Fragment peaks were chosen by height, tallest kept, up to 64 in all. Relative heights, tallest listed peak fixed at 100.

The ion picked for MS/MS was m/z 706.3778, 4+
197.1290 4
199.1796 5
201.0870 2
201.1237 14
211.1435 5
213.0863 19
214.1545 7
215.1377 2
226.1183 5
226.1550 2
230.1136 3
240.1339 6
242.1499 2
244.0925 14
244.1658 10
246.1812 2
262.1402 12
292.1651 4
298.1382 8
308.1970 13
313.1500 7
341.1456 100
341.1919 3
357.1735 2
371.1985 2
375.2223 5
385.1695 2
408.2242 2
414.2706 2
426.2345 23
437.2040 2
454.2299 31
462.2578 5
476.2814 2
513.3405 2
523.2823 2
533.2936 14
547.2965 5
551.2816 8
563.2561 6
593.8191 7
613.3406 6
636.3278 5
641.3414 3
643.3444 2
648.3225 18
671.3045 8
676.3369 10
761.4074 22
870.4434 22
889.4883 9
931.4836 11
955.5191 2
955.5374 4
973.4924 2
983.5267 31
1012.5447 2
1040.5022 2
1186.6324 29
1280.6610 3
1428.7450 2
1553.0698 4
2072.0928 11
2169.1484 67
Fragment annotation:
b_2: 201.12
y_2: 262.14
internal PAE: 298.14
internal LPP: 308.20
internal PDQ: 341.15
y_3: 375.22
internal PAEK: 426.23
internal PDQL: 454.23
y_4: 462.26
y_5: 533.29
internal PDQLP: 551.28
internal PAHQE: 563.26
y_11++: 593.82
b_6-H2O: 636.33
y_6: 648.32
internal PAHQEL: 676.34
y_7: 761.41
y_8: 889.49
y_17++: 931.48
y_11: 1186.63
y_13: 1428.75
y_19: 2072.09
y_20: 2169.15
Peptide candidates:
- VTPDQLPPLPAHQELPAEKIDASIDK 98%
Modifications: none
Molecular formula: C126H204N32O41
Theoretical neutral mass: 2821.4862 Da
Error: -1.4 ppm
Intensity explained: 66%
Protein: Inorganic pyrophosphatase (BJF96_g1998, A0A2J8CCJ2)
Location: 256-281
Species: Verticillium dahliae
Measured neutral mass: 2821.482 Da

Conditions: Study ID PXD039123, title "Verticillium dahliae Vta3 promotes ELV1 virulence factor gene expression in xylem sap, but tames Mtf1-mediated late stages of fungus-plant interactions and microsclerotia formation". In terms of species, the sample is from Verticillium dahliae JR2. Sample conditions: strain: JR2; material: mycelium; medium: potato dextrose medium; time: 5 days growth; extract: GFP-Trap pull-down eluate. Proteins were proteolysed with trypsin. The data come from Q Exactive HF. Fragment m/z values are singly charged equivalents where a charge could be assigned, and as recorded otherwise.